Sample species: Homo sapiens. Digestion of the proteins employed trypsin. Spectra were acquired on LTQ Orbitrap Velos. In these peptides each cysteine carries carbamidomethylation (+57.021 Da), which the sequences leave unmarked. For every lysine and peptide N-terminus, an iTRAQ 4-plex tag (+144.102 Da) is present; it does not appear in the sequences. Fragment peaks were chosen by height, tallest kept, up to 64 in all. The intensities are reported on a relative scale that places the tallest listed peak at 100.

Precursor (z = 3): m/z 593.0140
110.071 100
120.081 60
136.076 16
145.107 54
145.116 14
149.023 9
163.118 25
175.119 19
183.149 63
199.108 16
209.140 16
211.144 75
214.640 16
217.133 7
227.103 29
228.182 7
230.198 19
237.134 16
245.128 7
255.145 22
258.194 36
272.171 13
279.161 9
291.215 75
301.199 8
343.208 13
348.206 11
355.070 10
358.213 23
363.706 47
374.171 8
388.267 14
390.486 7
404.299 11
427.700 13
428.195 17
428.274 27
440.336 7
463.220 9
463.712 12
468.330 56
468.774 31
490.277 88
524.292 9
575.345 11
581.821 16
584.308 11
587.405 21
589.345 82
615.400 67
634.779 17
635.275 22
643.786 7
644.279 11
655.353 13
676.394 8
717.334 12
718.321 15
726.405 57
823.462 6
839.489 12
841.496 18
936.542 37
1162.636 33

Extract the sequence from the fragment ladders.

Precursor m/z = 593.0140, charge = 3+, neutral mass = 1776.020 Da.

Beginning at water plus a proton (19.018), read the y ions from the C-terminus:
y1 175.119: +156.101 = R
y2 272.171: +97.052 = P
y3 343.208: +71.037 = A
y4 490.277: +147.069 = F
y5 589.345: +99.068 = V
y6 726.405: +137.060 = H
y7 839.489: +113.084 = L/I
y8 936.542: +97.053 = P
y10 1162.636: +226.094 = a gap, perhaps E + P
Gap between the last y ion and the whole peptide (MH+): 614.39 = an unread stretch

b series, read from the N-terminus, beginning at a proton (1.007):
b1 258.194: +257.187 = L/I with the terminal +144.10
b3 468.330: +210.136 = a gap, perhaps L/I + P
b4 615.400: +147.070 = F
b6 841.496: +226.096 = a gap, perhaps E + P

From these steps alone: L{210.136}F{226.096}PLHVFAPR. L = Leu or Ile.

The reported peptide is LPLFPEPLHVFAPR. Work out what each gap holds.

The gap of 210.136 is PL, calculated 210.137.
The gap of 226.096 is PE, calculated 226.095.
Calculated mass 1776.021 Da; observed 1776.020 Da.

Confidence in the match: 99%
Fragment ions: y1+ = 175.119, y2+ = 272.171, y3+ = 343.208, y4+ = 490.277, y5+ = 589.345, y6+ = 726.405, y6++ = 363.706, y7+ = 839.489, y8+ = 936.542, y8++ = 468.774, y10+ = 1162.636, y10++ = 581.821, y11++ = 655.353, b1+ = 258.194, b3+ = 468.330, b4+ = 615.400, b6+ = 841.496, y2-NH3+ = 255.145, y9-H2O++ = 524.292, a1+ = 230.198, a3+ = 440.336, a4+ = 587.405, int. PL-CO = 183.149, int. PE-CO = 199.108, int. HV-CO = 209.140, int. PL = 211.144, int. FP-CO = 217.133, int. PE = 227.103, int. HV = 237.134, int. FP = 245.128, int. PLH = 348.206, int. PLF = 358.213, int. FPE = 374.171, int. PLFPE = 584.308, immonium H = 110.071, immonium F = 120.081, cleaved tag = 145.107